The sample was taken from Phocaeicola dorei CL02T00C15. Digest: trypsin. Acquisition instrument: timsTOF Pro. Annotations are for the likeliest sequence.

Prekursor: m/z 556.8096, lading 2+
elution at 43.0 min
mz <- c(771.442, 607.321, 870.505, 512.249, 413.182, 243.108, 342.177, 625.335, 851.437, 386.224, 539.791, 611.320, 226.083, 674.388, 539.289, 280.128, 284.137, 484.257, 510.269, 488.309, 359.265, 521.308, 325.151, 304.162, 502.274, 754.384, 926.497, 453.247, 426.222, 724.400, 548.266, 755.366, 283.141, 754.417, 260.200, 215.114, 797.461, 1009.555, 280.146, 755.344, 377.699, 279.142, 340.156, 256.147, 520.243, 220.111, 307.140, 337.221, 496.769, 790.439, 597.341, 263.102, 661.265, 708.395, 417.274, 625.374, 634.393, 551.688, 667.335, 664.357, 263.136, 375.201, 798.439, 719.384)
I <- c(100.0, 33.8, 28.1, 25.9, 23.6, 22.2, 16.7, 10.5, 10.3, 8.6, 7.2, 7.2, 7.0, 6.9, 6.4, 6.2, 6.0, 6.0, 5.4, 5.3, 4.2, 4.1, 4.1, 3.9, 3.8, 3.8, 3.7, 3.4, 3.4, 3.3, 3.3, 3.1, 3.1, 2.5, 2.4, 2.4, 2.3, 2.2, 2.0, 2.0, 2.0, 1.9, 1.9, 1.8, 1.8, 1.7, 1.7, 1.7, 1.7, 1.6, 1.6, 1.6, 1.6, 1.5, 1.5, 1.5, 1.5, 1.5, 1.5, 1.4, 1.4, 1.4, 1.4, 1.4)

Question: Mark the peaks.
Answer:
260.200 → y2
359.265 → y3
488.309 → y4
674.388 → y5
771.442 → y6
386.224 → y6^2
870.505 → y7
243.108 → b2
342.177 → b3
754.417 → y6-NH3
226.083 → b2-NH3
325.151 → b3-NH3
215.114 → a2
284.137 → PW internal
413.182 → PWE internal
512.249 → VPWE internal
625.335 → PWEVI internal

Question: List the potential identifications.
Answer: NQVPWEVIK
Match probability: 99%